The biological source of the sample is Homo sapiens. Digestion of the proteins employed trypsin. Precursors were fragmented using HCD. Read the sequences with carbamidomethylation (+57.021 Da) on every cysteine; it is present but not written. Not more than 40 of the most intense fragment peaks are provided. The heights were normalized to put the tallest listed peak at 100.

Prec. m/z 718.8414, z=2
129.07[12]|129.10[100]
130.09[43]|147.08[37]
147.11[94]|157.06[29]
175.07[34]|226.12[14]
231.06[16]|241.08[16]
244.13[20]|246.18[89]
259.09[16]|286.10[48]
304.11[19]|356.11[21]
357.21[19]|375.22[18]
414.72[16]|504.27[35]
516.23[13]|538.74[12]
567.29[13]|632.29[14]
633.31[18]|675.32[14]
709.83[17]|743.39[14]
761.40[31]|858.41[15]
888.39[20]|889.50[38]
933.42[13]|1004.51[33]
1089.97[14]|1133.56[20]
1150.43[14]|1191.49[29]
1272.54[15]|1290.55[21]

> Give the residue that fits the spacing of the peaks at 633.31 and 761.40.
Delta = 128.09; match: lysine (K) (residue mass 128.09).

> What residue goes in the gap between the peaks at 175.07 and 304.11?
gap=129.04; residue=glutamate (E); residue mass=129.04

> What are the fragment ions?
y1 +K 147.11 | y2 +V 246.18 | y3 +E 375.22 | y4 +E 504.27 | y5 +E 633.31 | y6 +K 761.40 | y7 +K 889.50 | y8 +D 1004.51 | y9 +E 1133.56 | y9 2+ 567.29 | y11 2+ +SE 675.32 | b2 +SS 175.07 | b3 +E 304.11 | b8 933.42 | b10 +EE 1191.49 | b11 +V 1290.55 | y1-H2O 129.10 | y1-NH3 130.09 | y3-H2O 357.21 | y6-H2O 743.39 | b2-H2O 157.06 | b3-H2O 286.10 | b11-H2O 1272.54 | a2 147.08 | precursor-H2O 2+ 709.83 | int. EE-H2O 241.08 | int. DK 244.13 | int. EE 259.09 | int. KEEE 516.23

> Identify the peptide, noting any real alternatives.
SSEEDKKEEEVK
Confidence: 99%
Competing matches: none found

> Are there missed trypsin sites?
2, after K6 and K7.

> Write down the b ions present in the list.
b2, b3, b8, b10 and b11.

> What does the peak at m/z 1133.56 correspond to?
Peak at m/z 1133.56, assigned y9: the last 9 residues (EDKKEEEVK), charge 1+.

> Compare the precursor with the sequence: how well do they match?
Calculation gives m/z 718.8412, hence an error of +0.3 ppm.